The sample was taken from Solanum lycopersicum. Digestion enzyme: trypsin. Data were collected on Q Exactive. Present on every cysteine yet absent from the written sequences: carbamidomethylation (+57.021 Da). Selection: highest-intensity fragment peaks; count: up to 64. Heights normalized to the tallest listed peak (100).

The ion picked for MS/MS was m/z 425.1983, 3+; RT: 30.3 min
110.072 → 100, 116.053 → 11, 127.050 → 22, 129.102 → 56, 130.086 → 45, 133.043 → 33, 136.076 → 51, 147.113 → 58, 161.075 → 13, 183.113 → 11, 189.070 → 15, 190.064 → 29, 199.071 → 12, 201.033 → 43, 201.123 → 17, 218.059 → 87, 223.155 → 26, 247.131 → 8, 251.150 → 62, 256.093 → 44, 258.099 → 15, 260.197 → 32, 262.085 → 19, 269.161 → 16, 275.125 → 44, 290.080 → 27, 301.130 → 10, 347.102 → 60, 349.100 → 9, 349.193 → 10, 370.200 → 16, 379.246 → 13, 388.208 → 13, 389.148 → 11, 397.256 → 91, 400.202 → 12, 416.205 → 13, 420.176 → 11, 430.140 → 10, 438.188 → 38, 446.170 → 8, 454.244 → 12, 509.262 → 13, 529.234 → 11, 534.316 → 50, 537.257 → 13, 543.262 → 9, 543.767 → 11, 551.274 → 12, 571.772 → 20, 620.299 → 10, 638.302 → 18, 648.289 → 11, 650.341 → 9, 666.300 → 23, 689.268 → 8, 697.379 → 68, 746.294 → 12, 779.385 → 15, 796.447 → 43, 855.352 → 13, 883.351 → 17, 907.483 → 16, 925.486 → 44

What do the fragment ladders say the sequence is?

Precursor record: m/z 425.1983 | charge 3+ | neutral mass 1272.573 Da.

Take water plus a proton (19.018) as the start and read the y series from the C-terminus:
y1 147.113: +128.095 = K
y2 260.197: +113.084 = L/I
y3 397.256: +137.059 = H
y4 534.316: +137.060 = H
y5 697.379: +163.063 = Y
y6 796.447: +99.068 = V
y7 925.486: +129.039 = E
Intact peptide (MH+) less the final y ion: 348.09 = a gap of unknown composition

Here is the b series, read from the N-terminus and starting from a proton (1.007):
b2 189.070: +188.063 = a gap that fits G + M, or S + T (order open)
b3 349.100: +160.030 = C(+57.02)

Partial sequence: [188.063]CEVYHHLK. I and L are not distinguished.

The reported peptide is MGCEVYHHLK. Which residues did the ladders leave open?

188.063: MG, 188.062 by calculation
Its calculated mass is 1272.574 Da, and the precursor gives 1272.573.

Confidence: very strong
Assignments: 110.072 is imm(H), 129.102 is y1-H2O, 130.086 is y1-NH3, 133.043 is imm(C(cam)), 136.076 is imm(Y), 147.113 is y1, 161.075 is a2, 189.070 is b2, 190.064 is internal-GC-CO, 218.059 is internal-GC, 223.155 is internal-HL-CO, 247.131 is internal-HH-CO, 251.150 is internal-HL, 260.197 is y2, 262.085 is internal-CE-CO, 275.125 is internal-HH, 290.080 is internal-CE, 301.130 is internal-YH, 347.102 is internal-GCE, 349.100 is b3, 349.193 is y5 2+, 379.246 is y3-H2O, 388.208 is internal-HHL, 389.148 is internal-CEV, 397.256 is y3, 438.188 is internal-YHH, 446.170 is internal-GCEV, 454.244 is y7-H2O 2+, 534.316 is y4, 537.257 is internal-VYHH, 543.262 is y8 2+, 543.767 is y8 2+ isotope, 551.274 is internal-YHHL, 571.772 is y9 2+, 697.379 is y5, 796.447 is y6, 907.483 is y7-H2O, 925.486 is y7